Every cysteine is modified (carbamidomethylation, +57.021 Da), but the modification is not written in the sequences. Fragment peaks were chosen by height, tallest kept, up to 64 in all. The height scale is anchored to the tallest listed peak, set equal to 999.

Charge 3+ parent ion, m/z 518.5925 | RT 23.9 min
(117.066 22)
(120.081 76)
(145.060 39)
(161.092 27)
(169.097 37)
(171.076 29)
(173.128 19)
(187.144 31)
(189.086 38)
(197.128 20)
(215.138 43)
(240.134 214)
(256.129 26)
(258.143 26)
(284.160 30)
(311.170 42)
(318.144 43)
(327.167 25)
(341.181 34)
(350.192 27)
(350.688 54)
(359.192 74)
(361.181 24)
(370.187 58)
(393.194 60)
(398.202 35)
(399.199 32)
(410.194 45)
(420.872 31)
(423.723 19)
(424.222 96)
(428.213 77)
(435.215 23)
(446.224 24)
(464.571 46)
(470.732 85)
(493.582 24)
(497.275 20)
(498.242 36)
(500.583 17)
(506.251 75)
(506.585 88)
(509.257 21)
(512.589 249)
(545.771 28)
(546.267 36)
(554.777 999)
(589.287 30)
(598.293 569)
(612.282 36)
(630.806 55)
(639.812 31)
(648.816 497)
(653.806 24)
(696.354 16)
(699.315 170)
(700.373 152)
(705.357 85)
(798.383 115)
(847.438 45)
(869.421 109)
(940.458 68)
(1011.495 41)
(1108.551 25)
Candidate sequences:
1. GSLTSPAAAVSNHGER	0.99
Modified residues: none
Error: -2.4 ppm
Share of listed intensity explained: 79%
Bond coverage: 12 of 15
Precursor neutral mass: 1552.756 Da
Matched peaks: 361.181 -> y3 +GER; 498.242 -> y4 +H; 612.282 -> y5 +N; 699.315 -> y6 +S; 798.383 -> y7 +V; 869.421 -> y8 +A; 435.215 -> y8 2+; 940.458 -> y9 +A; 470.732 -> y9 2+; 1011.495 -> y10 +A; 506.251 -> y10 2+; 1108.551 -> y11 +P; 554.777 -> y11 2+; 598.293 -> y12 2+ +S; 648.816 -> y13 2+ +T; 705.357 -> y14 2+ +L; 145.060 -> b2 +GS; 258.143 -> b3 +L; 359.192 -> b4 +T; 446.224 -> b5 +S; 545.771 -> y11-H2O 2+; 546.267 -> y11-NH3 2+; 589.287 -> y12-H2O 2+; 639.812 -> y13-H2O 2+; 696.354 -> y14-H2O 2+; 240.134 -> b3-H2O; 341.181 -> b4-H2O; 428.213 -> b5-H2O; 117.066 -> a2; 512.589 -> precursor-H2O 3+; 161.092 -> internal TS-CO; 169.097 -> internal PA; 171.076 -> internal TS-H2O; 187.144 -> internal LT-CO; 189.086 -> internal TS; 197.128 -> internal LT-H2O; 215.138 -> internal LT; 256.129 -> internal SPA; 311.170 -> internal PAAA; 327.167 -> internal SPAA

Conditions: Experimental condition: run type: standard. MS2 fragmentation method: HCD. Sample: chemically synthesised peptides.